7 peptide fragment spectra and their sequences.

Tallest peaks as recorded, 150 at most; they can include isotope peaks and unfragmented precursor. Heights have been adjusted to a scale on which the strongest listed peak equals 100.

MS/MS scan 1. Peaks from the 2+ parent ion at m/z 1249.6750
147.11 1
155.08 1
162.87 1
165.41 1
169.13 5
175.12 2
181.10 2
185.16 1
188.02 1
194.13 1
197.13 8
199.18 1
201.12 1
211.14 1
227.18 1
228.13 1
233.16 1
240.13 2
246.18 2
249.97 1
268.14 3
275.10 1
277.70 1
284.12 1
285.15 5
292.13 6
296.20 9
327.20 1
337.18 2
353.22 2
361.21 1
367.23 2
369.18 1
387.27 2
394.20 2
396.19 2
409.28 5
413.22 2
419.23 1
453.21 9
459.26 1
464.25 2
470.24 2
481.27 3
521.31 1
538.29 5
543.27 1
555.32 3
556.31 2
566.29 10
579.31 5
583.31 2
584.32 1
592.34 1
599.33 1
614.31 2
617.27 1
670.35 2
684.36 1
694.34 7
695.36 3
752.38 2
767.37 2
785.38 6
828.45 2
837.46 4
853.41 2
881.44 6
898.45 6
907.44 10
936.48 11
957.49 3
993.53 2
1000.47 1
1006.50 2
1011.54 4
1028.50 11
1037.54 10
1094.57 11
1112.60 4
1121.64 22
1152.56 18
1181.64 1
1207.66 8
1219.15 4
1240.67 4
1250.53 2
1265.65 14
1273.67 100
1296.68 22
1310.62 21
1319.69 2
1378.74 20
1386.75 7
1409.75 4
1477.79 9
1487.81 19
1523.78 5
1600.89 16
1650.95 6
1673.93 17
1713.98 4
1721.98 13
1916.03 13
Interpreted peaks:
147.11 y1
246.18 y2
361.21 y3
579.31 y5
694.34 y6
907.44 y8
1273.67 y12
1386.75 y13
1487.81 y14
1600.89 y15
1713.98 y16
1916.03 y18
285.15 b3
413.22 b4
470.24 b5
583.31 b6
670.35 b7
785.38 b8
898.45 b9
1011.54 b10
1112.60 b11
396.19 b4-17
453.21 b5-17
566.29 b6-17
767.37 b8-18
881.44 b9-17
993.53 b10-18
1094.57 b11-18
1207.66 b12-18
555.32 a6
1240.67 precursor-18^2
155.08 internal PG
199.18 internal II-28
201.12 internal IS
211.14 internal IP
227.18 internal II
228.13 internal VQ
327.20 internal LVN
367.23 internal PGLV
481.27 internal PGLVN
584.32 b6 isotope
Best candidate: QGVQGISDIITIPGLVNVDFADVK (confidence 0.99)
Mass error: -2.9 ppm
From protein: Cell division protein FtsZ homolog 1, chloroplastic (FTSZ1, Q42545)
Residues: 254-277

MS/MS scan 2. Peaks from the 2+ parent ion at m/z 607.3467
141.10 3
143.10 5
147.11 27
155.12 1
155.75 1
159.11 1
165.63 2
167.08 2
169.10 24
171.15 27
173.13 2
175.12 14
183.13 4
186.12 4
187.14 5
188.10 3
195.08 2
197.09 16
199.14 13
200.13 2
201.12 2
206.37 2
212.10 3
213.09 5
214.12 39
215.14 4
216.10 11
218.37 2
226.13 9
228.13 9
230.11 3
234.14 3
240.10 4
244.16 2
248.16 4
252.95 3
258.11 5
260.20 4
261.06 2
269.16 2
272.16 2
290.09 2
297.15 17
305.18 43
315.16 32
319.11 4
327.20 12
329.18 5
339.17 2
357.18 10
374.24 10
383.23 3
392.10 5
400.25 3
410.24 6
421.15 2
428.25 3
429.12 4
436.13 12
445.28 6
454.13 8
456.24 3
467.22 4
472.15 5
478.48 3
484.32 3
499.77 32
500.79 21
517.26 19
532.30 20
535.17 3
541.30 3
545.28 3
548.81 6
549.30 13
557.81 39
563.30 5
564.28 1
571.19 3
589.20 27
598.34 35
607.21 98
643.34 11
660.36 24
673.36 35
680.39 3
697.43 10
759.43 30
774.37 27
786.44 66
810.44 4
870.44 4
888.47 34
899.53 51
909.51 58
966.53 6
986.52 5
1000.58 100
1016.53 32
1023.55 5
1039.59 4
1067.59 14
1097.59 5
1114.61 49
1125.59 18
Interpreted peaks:
147.11 y1
248.16 y2
305.18 y3
517.26 y5
673.36 y6
786.44 y7
899.53 y8
1000.58 y9
500.79 y9^2
1114.61 y10
557.81 y10^2
214.12 b2
315.16 b3
428.25 b4
697.43 b6
909.51 b8
966.53 b9
1067.59 b10
1097.59 y10-17
548.81 y10-18^2
549.30 y10-17^2
197.09 b2-17
297.15 b3-18
410.24 b4-18
186.12 a2
400.25 a4
1039.59 a10
598.34 precursor-18^2
188.10 internal NT-28
213.09 internal PD
216.10 internal NT
329.18 internal NTL
484.32 internal TLIR
Best candidate: VNTLIRPDGTK (confidence 0.99)
Mass error: -3.1 ppm

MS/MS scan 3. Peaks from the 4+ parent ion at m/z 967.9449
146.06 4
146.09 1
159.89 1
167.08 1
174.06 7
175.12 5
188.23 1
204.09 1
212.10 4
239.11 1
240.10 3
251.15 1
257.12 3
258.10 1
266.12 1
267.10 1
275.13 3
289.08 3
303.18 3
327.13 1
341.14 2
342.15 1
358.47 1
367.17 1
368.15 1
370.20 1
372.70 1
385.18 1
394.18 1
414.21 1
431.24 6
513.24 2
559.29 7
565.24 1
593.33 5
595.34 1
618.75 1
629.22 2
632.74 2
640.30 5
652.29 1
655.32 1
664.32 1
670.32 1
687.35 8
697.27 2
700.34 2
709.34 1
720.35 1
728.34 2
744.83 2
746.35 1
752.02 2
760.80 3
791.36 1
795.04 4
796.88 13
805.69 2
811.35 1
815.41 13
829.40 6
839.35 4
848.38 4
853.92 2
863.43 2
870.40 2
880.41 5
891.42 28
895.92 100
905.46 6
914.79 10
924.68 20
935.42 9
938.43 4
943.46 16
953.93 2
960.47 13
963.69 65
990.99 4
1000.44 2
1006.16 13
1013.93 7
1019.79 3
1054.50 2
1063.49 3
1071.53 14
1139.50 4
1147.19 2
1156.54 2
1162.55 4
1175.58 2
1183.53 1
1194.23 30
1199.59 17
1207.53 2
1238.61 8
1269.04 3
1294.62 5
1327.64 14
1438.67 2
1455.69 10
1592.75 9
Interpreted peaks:
175.12 y1
303.18 y2
431.24 y3
559.29 y4
687.35 y5
815.41 y6
943.46 y7
1071.53 y8
1199.59 y9
1327.64 y10
664.32 y10^2
1455.69 y11
728.34 y11^2
1592.75 y12
796.88 y12^2
914.79 y21^3
960.47 y22^3
1006.16 y23^3
1194.23 y28^3
895.92 y28^4
924.68 y29^4
174.06 b1
289.08 b2
629.22 b5
632.74 b10^2
760.80 b12^2
1013.93 b16^2
1207.53 b19^2
414.21 y3-17
670.32 y5-17
1054.50 y8-17
1438.67 y11-17
1294.62 y20-17^2
146.06 a1
963.69 precursor-17^4
212.10 internal PN
251.15 internal LH
257.12 internal QQ
266.12 internal HQ
275.13 internal HH
327.13 internal DPN
341.14 internal PNE
513.24 internal QQQQ
565.24 internal PNESH
342.15 internal PNE isotope
Best candidate: (ac)-MDPNESHHHHQQQQLHHLHQQQQQQQQQQR (confidence 0.99)
Mass error: -2.6 ppm

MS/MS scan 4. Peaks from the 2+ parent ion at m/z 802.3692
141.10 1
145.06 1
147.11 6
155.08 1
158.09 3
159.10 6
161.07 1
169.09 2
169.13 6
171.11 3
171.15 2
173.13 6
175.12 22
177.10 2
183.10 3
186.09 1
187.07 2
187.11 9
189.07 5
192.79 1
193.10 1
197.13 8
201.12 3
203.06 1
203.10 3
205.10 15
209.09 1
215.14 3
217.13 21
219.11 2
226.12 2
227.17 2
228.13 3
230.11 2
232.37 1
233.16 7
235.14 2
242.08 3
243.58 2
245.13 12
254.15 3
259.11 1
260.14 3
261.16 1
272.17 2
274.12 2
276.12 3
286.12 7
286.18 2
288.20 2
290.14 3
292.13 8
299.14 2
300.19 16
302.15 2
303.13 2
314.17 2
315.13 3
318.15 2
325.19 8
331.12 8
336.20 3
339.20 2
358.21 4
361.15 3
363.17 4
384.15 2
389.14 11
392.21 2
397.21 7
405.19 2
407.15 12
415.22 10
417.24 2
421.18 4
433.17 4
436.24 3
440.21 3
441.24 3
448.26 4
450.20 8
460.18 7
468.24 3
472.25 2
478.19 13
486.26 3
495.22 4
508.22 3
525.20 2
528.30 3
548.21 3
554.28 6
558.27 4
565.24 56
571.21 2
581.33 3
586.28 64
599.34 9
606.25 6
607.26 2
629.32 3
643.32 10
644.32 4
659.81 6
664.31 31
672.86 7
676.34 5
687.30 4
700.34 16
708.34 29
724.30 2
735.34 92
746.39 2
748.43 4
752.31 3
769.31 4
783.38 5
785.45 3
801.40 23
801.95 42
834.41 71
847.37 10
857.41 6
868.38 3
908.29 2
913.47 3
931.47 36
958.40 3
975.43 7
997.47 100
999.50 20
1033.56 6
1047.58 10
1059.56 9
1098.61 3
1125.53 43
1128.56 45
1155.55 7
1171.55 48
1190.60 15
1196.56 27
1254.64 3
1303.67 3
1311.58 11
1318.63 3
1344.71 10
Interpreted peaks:
147.11 y1
358.21 y4
472.25 y6
643.32 y9
700.34 y10
847.37 y11
975.43 y12
1171.55 y14
586.28 y14^2
1318.63 y15
659.81 y15^2
708.34 y16^2
286.12 b3
187.11 y2-17
783.38 y11-64
958.40 y12-17
554.28 y14-64^2
676.34 y16-64^2
161.07 a2
644.32 y9 isotope
Best candidate: GMPFPVQM(ox)GGGGGGPGGK (confidence 0.95)
Mass error: -2.8 ppm
Probably co-isolated: FGSDAQYVAVGSMDR [z=2] - y1 175.12, b2 205.10, y2 290.14, b3 292.13, b4 407.15, y3 421.18, b5 478.19, y4 508.22, y5 565.24, b6 606.25, y6 664.31, y7 735.34, y8 834.41, b8 868.38, y9 997.47, y10 1125.53, y11 1196.56

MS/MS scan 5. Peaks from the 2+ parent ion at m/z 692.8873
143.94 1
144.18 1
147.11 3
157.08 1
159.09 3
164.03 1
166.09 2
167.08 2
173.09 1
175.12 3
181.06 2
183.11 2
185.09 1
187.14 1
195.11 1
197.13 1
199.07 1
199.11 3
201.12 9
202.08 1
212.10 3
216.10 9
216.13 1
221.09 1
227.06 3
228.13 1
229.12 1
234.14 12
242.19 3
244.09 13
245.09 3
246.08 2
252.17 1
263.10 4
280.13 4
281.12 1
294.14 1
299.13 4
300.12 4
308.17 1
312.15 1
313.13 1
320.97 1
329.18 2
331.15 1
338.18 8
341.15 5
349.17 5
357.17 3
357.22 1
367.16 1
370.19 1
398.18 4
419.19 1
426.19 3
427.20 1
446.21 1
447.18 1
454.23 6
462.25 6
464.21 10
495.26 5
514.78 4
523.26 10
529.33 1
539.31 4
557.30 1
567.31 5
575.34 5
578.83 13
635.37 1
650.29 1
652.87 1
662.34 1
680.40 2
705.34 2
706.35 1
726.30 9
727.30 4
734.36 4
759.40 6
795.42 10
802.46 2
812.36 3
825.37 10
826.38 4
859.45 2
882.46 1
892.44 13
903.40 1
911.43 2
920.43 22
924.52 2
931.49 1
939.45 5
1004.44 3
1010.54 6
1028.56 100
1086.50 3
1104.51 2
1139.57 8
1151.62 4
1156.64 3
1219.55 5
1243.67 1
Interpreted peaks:
147.11 y1
234.14 y2
349.17 y3
462.25 y4
575.34 y5
802.46 y7
1028.56 y9
514.78 y9^2
578.83 y10^2
635.37 y11^2
229.12 b2
1151.62 b10
216.13 y2-18
1010.54 y9-18
567.31 b10-18^2
201.12 a2
216.10 internal EN-28
228.13 internal NL
242.19 internal LK
244.09 internal EN
341.15 internal PEN
357.17 internal ENL
454.23 internal PENL
680.40 internal PENLLL
245.09 internal EN isotope
Best candidate: DLKPENLLLDSK (confidence 0.99)
Mass error: -0.6 ppm

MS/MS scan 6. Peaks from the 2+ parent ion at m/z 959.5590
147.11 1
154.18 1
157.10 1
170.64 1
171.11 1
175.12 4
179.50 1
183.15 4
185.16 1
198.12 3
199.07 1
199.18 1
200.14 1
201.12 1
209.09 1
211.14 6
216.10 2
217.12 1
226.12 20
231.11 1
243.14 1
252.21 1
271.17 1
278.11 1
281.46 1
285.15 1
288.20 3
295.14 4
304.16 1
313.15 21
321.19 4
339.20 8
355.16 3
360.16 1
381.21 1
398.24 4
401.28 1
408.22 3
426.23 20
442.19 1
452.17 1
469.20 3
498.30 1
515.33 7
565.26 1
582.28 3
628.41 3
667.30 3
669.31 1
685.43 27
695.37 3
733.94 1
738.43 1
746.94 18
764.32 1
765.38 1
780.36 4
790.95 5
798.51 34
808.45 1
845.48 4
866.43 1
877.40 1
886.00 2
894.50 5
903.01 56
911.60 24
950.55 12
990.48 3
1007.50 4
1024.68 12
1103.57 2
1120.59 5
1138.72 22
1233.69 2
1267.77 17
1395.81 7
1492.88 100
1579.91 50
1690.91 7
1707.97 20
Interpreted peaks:
175.12 y1
288.20 y2
401.28 y3
515.33 y4
628.41 y5
685.43 y6
798.51 y7
911.60 y8
1024.68 y9
1138.72 y10
1267.77 y11
1395.81 y12
1492.88 y13
746.94 y13^2
1579.91 y14
1707.97 y15
903.01 y16^2
211.14 b2
339.20 b3
426.23 b4
1007.50 b9
1120.59 b10
271.17 y2-17
498.30 y4-17
738.43 y13-17^2
845.48 y15-18^2
894.50 y16-17^2
321.19 b3-18
408.22 b4-18
877.40 b8-17
990.48 b9-17
1103.57 b10-17
183.15 a2
398.24 a4
950.55 precursor-18^2
171.11 internal LG
198.12 internal PQ-28
216.10 internal QS
226.12 internal PQ
285.15 internal GLN
295.14 internal PQS-18
313.15 internal PQS
355.16 internal PQE
442.19 internal SPQE
469.20 internal PQEN
582.28 internal PQENL
667.30 internal PQSPQE
695.37 internal PQENLI
Best candidate: IPQSPQENLILGLNLLR (confidence 0.99)
Mass error: -0.7 ppm

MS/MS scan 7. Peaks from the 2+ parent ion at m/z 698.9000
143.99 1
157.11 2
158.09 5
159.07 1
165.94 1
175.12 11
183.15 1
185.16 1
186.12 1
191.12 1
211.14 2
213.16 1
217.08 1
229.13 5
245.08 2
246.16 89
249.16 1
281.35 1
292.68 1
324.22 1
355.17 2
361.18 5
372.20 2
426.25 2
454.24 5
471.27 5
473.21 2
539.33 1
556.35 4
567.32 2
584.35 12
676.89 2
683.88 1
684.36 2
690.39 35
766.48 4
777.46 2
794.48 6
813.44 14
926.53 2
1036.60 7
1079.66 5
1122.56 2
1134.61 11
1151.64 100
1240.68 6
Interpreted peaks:
175.12 y1
246.16 y2
361.18 y3
813.44 y7
926.53 y8
1240.68 y11
372.20 b3
471.27 b4
584.35 b5
794.48 b7
1036.60 b9
1151.64 b10
157.11 y1-18
158.09 y1-17
229.13 y2-17
355.17 b3-17
454.24 b4-17
567.32 b5-17
777.46 b7-17
1134.61 b10-17
556.35 a5
690.39 precursor-17^2
183.15 internal IP-28
185.16 internal VI-28
211.14 internal IP
213.16 internal VI
217.08 internal ED-28
245.08 internal ED
324.22 internal IPI
Best candidate: RTNVIPIIEDAR (confidence 0.99)
Mass error: +1.5 ppm

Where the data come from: The sample material stems from Arabidopsis thaliana. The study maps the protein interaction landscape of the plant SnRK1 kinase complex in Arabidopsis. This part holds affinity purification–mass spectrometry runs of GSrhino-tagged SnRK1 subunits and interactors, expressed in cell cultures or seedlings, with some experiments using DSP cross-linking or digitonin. The protease used was trypsin.